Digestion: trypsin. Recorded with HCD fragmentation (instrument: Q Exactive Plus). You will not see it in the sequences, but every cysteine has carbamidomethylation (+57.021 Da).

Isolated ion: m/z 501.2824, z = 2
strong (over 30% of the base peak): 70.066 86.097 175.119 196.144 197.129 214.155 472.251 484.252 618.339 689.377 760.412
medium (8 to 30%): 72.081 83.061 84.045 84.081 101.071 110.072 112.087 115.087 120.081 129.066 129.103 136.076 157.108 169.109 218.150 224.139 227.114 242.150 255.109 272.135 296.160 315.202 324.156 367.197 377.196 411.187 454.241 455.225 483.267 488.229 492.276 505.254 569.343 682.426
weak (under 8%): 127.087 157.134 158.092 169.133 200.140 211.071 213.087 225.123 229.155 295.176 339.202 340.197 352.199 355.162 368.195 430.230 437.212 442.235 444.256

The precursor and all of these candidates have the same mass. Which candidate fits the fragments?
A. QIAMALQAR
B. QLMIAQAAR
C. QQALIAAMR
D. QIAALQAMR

D
A count of matched b and y ions gives 4 for A, 3 for B, 2 for C and 7 for D.

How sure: 99%
Peak annotations: [(175.119, "y1 +R"), (377.196, "y3 +AM"), (505.254, "y4 +Q"), (618.339, "y5 +L"), (689.377, "y6 +A"), (760.412, "y7 +A"), (242.150, "b2 +QI"), (157.108, "y1-H2O"), (158.092, "y1-NH3"), (488.229, "y4-NH3"), (224.139, "b2-H2O"), (225.123, "b2-NH3"), (295.176, "b3-H2O"), (296.160, "b3-NH3"), (367.197, "b4-NH3"), (101.071, "a1"), (214.155, "a2"), (492.276, "precursor-H2O^2"), (84.045, "immonium Q-NH3"), (86.097, "immonium L/I"), (112.087, "immonium R-NH3")]